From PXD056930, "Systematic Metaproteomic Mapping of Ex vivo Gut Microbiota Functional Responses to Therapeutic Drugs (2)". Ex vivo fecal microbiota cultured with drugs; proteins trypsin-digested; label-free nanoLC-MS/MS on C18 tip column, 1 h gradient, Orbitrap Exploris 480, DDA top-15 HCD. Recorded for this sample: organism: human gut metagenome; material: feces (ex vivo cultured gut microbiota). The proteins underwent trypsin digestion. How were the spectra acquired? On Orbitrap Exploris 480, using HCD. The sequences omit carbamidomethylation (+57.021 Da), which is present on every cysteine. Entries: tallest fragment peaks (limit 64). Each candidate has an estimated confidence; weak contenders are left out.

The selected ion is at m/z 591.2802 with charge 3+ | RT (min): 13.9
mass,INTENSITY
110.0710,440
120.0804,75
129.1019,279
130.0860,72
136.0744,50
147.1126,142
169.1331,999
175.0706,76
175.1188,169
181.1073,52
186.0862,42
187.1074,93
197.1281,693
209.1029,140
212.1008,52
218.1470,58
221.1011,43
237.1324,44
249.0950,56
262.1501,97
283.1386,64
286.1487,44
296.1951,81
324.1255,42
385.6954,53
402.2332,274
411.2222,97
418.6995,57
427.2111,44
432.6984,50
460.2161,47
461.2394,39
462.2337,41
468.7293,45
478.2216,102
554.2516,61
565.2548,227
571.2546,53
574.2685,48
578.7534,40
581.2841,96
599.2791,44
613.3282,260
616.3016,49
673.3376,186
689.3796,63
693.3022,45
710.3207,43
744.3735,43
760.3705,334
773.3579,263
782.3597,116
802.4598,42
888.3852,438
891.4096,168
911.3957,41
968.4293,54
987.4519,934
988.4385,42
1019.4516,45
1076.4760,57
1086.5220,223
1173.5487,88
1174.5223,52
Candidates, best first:
1) HADKFPGQMSGGQQQR (confidence 99%)
Modifications: none | Elemental formula: C73H114N26O24S | Intensity explained: 29% | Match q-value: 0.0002 | Observed mass: 1770.819 Da | Residues whose order the peaks leave open: H1-A2, K4-F5, G12-Q15
Fragment annotation: H immonium (110.0710), F immonium (120.0804), y1+ (175.1188), a2+ (181.1073), b2+ (209.1029), internal PGQ (283.1386), y2-NH3+ (286.1487), b3+ (324.1255), b8-NH3++ (432.6984), internal ADKF (462.2337), b11++ (578.7534), b5-H2O+ (581.2841), y5-NH3+ (599.2791), y6+ (673.3376), y7+ (760.3705), y14-H2O++ (773.3579), y14++ (782.3597), y8+ (891.4096), y9+ (1019.4516), y10+ (1076.4760), y11+ (1173.5487)